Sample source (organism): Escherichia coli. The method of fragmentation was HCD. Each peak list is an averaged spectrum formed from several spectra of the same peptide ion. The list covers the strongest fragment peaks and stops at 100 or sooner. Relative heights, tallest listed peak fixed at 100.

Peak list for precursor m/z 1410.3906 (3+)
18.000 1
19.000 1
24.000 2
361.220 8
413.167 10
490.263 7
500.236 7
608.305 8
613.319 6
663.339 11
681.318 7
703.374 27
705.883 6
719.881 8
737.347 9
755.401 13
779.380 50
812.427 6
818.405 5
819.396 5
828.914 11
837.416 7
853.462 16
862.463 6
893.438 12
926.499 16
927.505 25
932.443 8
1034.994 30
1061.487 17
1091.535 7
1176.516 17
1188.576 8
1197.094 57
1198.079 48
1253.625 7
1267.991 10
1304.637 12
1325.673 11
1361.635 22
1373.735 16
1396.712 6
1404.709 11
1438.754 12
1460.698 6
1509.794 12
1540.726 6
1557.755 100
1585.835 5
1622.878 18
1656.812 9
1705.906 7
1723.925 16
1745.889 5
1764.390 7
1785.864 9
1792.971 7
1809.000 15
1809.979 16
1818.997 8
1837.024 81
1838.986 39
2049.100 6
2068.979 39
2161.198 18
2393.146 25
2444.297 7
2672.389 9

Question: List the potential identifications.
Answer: AELDALQAEIRDIALTIPNLPADEVPVGKDENDNVEVSR (prob. 0.99)

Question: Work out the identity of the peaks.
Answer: y3 361.220; int(PADE) 413.167; y4 490.263; b5 500.236; int(PNLPAD) 608.305; b6 613.319; b12++ 663.339; y12++ 681.318; y6 703.374; b13++ 719.881; b14++ 755.401; y14++ 779.380; y7 818.405; y7 iso1 819.396; y15++ 828.914; b16-H2O++ 853.462; b16++ 862.463; y16++ 893.438; y8 932.443; y19++ 1034.994; y9 1061.487; y20++ 1091.535; y10 1176.516; y22-NH3++ 1188.576; y22++ 1197.094; y23++ 1253.625; b12 1325.673; y12 1361.635; precursor-NH3+++ 1404.709; b13 1438.754; y13 1460.698; b14 1509.794; y14-NH3 1540.726; y14 1557.755; b15 1622.878; y15 1656.812; b16-H2O 1705.906; b16 1723.925; y16 1785.864; a17 1809.000; a17 iso1 1809.979; b17-H2O 1818.997; b17 1837.024; y19 2068.979; b20 2161.198; y22 2393.146; b23 2444.297

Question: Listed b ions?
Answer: b5, b6, b12, b13, b14, b15, b16, b17, b20 and b23.